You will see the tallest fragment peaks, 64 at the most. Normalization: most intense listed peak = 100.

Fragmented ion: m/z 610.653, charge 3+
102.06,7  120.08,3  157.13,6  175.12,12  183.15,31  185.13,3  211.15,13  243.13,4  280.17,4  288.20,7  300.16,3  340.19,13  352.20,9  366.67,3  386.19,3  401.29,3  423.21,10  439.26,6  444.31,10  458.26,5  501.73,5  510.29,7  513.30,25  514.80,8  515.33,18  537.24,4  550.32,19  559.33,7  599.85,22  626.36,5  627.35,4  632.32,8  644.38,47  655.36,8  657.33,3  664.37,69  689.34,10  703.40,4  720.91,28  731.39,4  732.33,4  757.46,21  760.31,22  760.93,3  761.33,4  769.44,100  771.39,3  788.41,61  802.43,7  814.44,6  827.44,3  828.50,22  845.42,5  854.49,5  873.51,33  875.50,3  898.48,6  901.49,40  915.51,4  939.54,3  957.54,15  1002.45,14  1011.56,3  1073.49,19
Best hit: SDNTRDAIEAIENLIR
Reliability: very high
Elemental formula: C75H128N24O29; Bond coverage: 9 of 15; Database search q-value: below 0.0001; From protein: TPR domain protein (DVU_1583, Q72BQ1); Taxon: Nitratidesulfovibrio vulgaris; Measured neutral mass: 1828.937 Da
What each peak is:
102.06,7[Imm-E]  120.08,3[?]  157.13,6[?]  175.12,12[y1]  183.15,31[?]  185.13,3[?]  211.15,13[?]  243.13,4[?]  280.17,4[?]  288.20,7[y2]  300.16,3[DAI internal]  340.19,13[?]  352.20,9[?]  366.67,3[?]  386.19,3[?]  401.29,3[y3]  423.21,10[?]  439.26,6[?]  444.31,10[?]  458.26,5[?]  501.73,5[b9^2]  510.29,7[?]  513.30,25[?]  514.80,8[?]  515.33,18[y4]  537.24,4[?]  550.32,19[?]  559.33,7[?]  599.85,22[?]  626.36,5[y5-18]  627.35,4[y5-17]  632.32,8[?]  644.38,47[y5]  655.36,8[?]  657.33,3[?]  664.37,69[?]  689.34,10[?]  703.40,4[?]  720.91,28[?]  731.39,4[?]  732.33,4[?]  757.46,21[y6]  760.31,22[?]  760.93,3[?]  761.33,4[?]  769.44,100[?]  771.39,3[?]  788.41,61[?]  802.43,7[?]  814.44,6[y14^2]  827.44,3[?]  828.50,22[y7]  845.42,5[?]  854.49,5[?]  873.51,33[?]  875.50,3[?]  898.48,6[?]  901.49,40[?]  915.51,4[?]  939.54,3[y8-18]  957.54,15[y8]  1002.45,14[b9]  1011.56,3[?]  1073.49,19[b10]
Probable second peptide in the scan: VFRDNVGIPIEVAIAAVDDRLR, charge 4, m/z 610.35; its peaks: y3 444.31, y4 559.33, b5 632.32, b6 731.39, b7 788.41, b8 901.49

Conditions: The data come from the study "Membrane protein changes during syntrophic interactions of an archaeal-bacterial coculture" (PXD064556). Organisms in this study: Nitratidesulfovibrio vulgaris str. Hildenborough and Methanococcus maripaludis S2. Sample details: material: whole cells; medium: CCMA medium, anaerobic, 37 °C; time: stationary phase. Digest: trypsin. Fragmentation was carried out by HCD, with Orbitrap Exploris 480 as the instrument.